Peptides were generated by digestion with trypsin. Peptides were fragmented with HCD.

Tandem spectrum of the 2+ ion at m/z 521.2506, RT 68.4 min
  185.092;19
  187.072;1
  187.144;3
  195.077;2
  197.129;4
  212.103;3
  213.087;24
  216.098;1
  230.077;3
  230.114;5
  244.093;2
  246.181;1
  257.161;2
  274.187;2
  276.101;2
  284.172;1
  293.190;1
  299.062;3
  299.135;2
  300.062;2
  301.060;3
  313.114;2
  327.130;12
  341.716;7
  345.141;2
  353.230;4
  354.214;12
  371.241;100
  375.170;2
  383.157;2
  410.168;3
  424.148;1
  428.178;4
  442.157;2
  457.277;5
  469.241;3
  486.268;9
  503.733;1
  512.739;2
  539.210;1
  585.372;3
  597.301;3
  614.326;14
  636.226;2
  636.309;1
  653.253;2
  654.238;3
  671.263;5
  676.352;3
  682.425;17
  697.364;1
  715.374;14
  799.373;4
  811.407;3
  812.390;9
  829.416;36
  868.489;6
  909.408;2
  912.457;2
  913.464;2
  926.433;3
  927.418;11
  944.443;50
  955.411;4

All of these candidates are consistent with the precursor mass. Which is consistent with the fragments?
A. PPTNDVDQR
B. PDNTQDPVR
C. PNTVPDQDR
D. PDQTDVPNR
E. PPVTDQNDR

Candidate B: PDNTQDPVR. Ion matches (b and y): 1 for A, 11 for B, 2 for C, 3 for D and 1 for E.

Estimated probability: 99%
Fragment assignments: 371.241 y3; 944.443 y8; 829.416 y7; 213.087 b2; 185.092 a2; 715.374 y6; 614.326 y5; 327.130 b3; 354.214 y3-NH3; 927.418 y8-NH3; 812.390 y7-NH3; 486.268 y4; 671.263 b6; 230.114 internal-TQ; 353.230 y3-H2O; 197.129 internal-PV; 428.178 b4; 926.433 y8-H2O; 811.407 y7-H2O; 212.103 internal-TQ-H2O; 410.168 b4-H2O; 597.301 y5-NH3; 469.241 y4-NH3; 654.238 b6-NH3; 230.077 internal-DN; 512.739 p-NH3++; 345.141 internal-TQD; 257.161 y2-NH3; 274.187 y2; 653.253 b6-H2O; 299.135 a3; 195.077 b2-H2O; 244.093 internal-QD; 539.210 b5-NH3; 216.098 internal-NT; 697.364 y6-H2O